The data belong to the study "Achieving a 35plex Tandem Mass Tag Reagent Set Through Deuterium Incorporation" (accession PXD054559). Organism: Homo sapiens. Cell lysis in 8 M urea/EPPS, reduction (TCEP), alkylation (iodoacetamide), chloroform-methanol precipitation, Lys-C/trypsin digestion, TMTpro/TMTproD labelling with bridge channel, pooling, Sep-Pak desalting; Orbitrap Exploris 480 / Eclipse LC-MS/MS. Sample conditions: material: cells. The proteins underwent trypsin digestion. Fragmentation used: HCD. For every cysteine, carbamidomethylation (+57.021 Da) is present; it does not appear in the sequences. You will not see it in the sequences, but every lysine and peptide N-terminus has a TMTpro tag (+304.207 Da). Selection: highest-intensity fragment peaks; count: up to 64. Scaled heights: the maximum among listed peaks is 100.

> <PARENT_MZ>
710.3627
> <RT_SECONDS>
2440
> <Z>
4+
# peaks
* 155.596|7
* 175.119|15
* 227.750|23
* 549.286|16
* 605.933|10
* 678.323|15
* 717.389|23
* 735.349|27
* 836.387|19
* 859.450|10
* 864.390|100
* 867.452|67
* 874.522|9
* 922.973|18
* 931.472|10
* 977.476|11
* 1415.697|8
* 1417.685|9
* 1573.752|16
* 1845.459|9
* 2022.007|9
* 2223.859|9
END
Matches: {"EDEGEIQPENKEDSIENVR": "90%"}
Molecular formula: C106[13C]14H194N28[15N]4O46 | Calculated monoisotopic mass: 2837.4176 Da | Mass error: +1.4 ppm | Backbone bonds with an ion: 8 of 18 | Source protein: Shootin-1 (SHTN1, A0MZ66) | Protein positions: 606-624 | Species: Homo sapiens | Neutral mass: 2837.422 Da
Assigned peaks: {"y1": 175.119, "b2": 549.286, "b3": 678.323, "y6": 717.389, "b4": 735.349, "b5": 864.390, "y12^2": 867.452, "y13-NH3^2": 922.973, "y13^2": 931.472, "b6": 977.476}